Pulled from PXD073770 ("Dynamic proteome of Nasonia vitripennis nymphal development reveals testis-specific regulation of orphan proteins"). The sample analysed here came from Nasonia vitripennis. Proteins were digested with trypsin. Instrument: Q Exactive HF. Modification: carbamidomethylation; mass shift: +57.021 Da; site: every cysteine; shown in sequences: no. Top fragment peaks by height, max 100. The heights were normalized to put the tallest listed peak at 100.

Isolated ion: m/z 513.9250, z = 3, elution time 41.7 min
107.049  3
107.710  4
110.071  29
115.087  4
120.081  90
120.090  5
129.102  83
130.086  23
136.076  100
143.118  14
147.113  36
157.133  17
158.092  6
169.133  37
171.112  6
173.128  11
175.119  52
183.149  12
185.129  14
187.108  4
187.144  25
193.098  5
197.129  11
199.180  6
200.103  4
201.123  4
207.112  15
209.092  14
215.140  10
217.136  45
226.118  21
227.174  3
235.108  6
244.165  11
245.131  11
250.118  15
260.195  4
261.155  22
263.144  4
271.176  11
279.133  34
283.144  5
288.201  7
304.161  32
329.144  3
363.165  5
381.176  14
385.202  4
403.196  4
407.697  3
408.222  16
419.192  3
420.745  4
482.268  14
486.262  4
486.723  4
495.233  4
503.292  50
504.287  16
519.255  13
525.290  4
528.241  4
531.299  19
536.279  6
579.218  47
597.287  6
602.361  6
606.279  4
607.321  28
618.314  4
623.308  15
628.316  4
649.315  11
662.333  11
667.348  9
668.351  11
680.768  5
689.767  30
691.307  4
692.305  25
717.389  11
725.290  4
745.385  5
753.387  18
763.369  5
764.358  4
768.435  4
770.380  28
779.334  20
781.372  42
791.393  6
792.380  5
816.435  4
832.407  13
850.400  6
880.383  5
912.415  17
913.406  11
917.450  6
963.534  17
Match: NKPGPEFYAQFNK
Reliability: near certain, 99%
Precursor error: +0.9 ppm | Cleavages seen: 8 of 12 | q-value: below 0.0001 | Precursor neutral mass: 1538.753 Da
What each peak is:
immonium Y 136.076
immonium F 120.081
y_1-H2O 129.102
y_1 147.113
y_5++ 304.161
b_7 770.380
y_5 607.321
y_1-NH3 130.086
y_2 261.155
b_2-NH3 226.118
y_3 408.222
b_6 623.308
internal PGPE 381.176
y_4-NH3 519.255
y_11++ 649.315
y_4 536.279
y_7 917.450
internal YAQ 363.165
internal PGPEFY 691.307
internal PGPEF 528.241
b_6-NH3 606.279